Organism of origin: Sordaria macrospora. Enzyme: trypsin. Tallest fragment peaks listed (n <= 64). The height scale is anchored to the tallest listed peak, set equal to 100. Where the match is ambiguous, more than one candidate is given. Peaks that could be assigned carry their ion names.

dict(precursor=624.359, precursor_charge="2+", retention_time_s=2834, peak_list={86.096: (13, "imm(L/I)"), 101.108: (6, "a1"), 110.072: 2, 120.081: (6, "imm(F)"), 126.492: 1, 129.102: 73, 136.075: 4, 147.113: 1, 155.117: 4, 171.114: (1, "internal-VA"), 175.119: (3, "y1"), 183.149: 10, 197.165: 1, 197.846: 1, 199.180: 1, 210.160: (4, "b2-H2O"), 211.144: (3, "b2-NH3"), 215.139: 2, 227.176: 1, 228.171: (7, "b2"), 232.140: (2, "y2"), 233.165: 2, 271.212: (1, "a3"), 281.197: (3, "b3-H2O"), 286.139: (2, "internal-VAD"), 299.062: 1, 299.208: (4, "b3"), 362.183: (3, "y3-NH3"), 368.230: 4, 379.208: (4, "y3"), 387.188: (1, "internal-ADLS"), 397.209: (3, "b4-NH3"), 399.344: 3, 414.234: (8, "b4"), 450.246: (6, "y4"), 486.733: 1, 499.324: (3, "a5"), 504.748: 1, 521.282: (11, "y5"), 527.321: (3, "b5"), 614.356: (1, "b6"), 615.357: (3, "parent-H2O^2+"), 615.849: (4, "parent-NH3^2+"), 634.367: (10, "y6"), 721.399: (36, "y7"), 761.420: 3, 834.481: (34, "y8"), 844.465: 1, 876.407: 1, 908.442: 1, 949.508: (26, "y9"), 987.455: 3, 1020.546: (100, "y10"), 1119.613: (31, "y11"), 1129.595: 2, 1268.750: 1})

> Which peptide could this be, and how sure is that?
KVADLSLAAFGR
Posterior probability: 99%

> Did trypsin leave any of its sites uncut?
The peptide has 1, after K1.

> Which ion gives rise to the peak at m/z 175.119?
mz=175.119; ion=y1; description=the last residue (R), charge 1+

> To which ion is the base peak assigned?
Identity of m/z 1020.546: y10 - the last 10 residues (ADLSLAAFGR), charge 1+.